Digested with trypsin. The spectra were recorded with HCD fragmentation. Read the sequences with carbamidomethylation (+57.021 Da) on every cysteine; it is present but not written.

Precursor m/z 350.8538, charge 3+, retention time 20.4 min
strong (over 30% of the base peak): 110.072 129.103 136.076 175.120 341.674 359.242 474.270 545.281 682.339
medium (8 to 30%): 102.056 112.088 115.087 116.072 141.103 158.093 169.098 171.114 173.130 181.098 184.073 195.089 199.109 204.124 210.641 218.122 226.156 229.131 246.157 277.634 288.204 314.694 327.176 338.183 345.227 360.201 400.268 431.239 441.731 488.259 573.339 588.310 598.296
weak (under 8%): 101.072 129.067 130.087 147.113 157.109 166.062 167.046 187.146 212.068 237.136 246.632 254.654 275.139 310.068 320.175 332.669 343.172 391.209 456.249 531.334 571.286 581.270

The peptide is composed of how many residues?
It contains 12 residues.

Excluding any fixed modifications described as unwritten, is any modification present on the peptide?
No, none to report.

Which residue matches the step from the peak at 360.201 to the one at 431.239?
The spacing comes out at 71.038. That corresponds to alanine (A), residue mass 71.037.

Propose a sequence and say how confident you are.
APTVHGGAGGAR
How sure: 99%

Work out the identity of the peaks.
m/z 101.072: int GA-CO
m/z 110.072: imm. H
m/z 112.088: imm. R-NH3
m/z 129.067: int GA
m/z 141.103: a2
m/z 157.109: y1-H2O
m/z 158.093: y1-NH3
m/z 169.098: b2
m/z 171.114: int PT-CO
m/z 175.120: y1
m/z 181.098: int PT-H2O
m/z 195.089: int HG
m/z 199.109: int PT
m/z 229.131: y2-NH3
m/z 237.136: int VH
m/z 246.157: y2
m/z 320.175: int TVH-H2O
m/z 327.176: y11^3+
m/z 338.183: int TVH
m/z 341.674: y8^2+
m/z 343.172: y4-NH3
m/z 360.201: y4
m/z 391.209: y9^2+
m/z 431.239: y5
m/z 441.731: y10^2+
m/z 488.259: y6
m/z 545.281: y7
m/z 682.339: y8